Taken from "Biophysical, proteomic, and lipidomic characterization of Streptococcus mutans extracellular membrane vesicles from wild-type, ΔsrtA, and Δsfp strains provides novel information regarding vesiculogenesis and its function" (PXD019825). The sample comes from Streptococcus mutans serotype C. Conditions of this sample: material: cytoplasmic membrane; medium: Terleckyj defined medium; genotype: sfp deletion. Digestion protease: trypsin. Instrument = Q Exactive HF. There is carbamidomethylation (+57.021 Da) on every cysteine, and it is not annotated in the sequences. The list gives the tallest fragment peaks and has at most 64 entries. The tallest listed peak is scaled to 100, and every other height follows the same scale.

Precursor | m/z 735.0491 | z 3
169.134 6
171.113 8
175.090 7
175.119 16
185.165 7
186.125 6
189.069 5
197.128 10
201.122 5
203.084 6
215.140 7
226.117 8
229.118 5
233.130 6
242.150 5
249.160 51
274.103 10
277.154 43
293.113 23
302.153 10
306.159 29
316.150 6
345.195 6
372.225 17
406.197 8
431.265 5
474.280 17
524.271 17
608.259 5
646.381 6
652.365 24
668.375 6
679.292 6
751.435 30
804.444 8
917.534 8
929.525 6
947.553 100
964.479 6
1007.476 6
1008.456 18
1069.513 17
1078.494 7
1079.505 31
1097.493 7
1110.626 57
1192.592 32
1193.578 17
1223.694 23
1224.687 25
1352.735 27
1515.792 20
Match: LGMASDLYEIYPVVKETFK
Match probability: 99%
Other candidates: none in contention
Formula: C103H159N21O30S; Calculated mass: 2202.1282 Da; Precursor mass error: -1.3 ppm; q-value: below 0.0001; Source protein: Malonyl CoA-acyl carrier protein transacylase (fabD, Q8CWW8); Residues: 16-34; Neutral mass: 2202.125 Da; Residues whose order the peaks leave open: L1-G2, A4-L7, P12-V13, E16-K19
Annotated peaks:
y4+	524.271
y5+	652.365
y6+	751.435
y8+	947.553
y8++	474.280
y9+	1110.626
y10+	1223.694
y11+	1352.735
y12+	1515.792
b2+	171.113
b3+	302.153
y2-NH3+	277.154
internal PV-CO	169.134
internal MA-CO	175.090
internal GM	189.069
internal PV	197.128
internal DL-CO	201.122
internal MA	203.084
internal DL	229.118
internal ASD	274.103
internal YE	293.113
internal SDL	316.150
internal LYE	406.197
y10+ iso1	1224.687